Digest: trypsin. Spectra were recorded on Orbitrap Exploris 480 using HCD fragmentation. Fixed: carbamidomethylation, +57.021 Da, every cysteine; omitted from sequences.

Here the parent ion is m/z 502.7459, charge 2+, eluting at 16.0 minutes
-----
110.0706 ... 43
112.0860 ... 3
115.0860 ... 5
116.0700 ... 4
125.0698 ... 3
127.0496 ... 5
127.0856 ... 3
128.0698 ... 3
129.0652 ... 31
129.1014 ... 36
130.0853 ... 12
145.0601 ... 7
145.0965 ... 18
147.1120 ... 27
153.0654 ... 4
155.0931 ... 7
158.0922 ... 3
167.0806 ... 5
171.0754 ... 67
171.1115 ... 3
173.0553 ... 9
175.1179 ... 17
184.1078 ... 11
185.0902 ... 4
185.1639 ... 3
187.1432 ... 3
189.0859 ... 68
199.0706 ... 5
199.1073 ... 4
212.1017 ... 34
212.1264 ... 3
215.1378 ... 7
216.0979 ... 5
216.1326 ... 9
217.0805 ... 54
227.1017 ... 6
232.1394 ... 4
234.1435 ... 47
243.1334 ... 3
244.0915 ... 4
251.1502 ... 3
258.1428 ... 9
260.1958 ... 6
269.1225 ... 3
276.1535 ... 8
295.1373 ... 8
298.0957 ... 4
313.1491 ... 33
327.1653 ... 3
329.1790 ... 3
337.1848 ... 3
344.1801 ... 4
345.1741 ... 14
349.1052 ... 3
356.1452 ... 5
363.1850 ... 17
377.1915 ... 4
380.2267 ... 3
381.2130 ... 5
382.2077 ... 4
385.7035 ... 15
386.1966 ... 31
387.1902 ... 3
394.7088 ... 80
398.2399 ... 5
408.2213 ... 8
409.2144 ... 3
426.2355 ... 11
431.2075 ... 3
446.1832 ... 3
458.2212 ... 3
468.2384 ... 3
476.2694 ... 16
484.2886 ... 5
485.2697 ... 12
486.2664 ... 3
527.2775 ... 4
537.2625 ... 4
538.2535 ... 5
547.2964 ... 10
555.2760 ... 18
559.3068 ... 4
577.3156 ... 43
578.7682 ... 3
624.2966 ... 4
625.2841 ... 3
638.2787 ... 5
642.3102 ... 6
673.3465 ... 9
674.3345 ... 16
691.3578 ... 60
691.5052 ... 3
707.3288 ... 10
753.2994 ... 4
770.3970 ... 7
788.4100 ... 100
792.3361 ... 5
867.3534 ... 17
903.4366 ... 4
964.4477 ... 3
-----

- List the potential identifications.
  #1 TDPNTLESK	99%

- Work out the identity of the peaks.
  y1-18 at 129.1014, y1-17 at 130.0853, y1 at 147.1120, int. PN-28 at 184.1078, int. TL-28 at 187.1432, a2 at 189.0859, b2-18 at 199.0706, int. PN at 212.1017, int. TL at 215.1378, int. NT at 216.0979, y2-18 at 216.1326, b2 at 217.0805, y2 at 234.1435, int. LE at 243.1334, int. PNT-18 at 295.1373, int. PNT at 313.1491, int. NTL at 329.1790, int. TLE at 344.1801, y3-18 at 345.1741, y3 at 363.1850, y7-18(2+) at 385.7035, y7-17(2+) at 386.1966, y7(2+) at 394.7088, int. PNTL at 426.2355, int. NTLE at 458.2212, y4 at 476.2694, int. PNTLE at 555.2760, y5-18 at 559.3068, y5 at 577.3156, b6-18 at 624.2966, b6-17 at 625.2841, b6 at 642.3102, y6-18 at 673.3465, y6-17 at 674.3345, y6 at 691.3578, y7-18 at 770.3970, y7 at 788.4100, y8 at 903.4366

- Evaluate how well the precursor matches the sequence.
  Expected m/z 502.7484; deviation -4.9 ppm.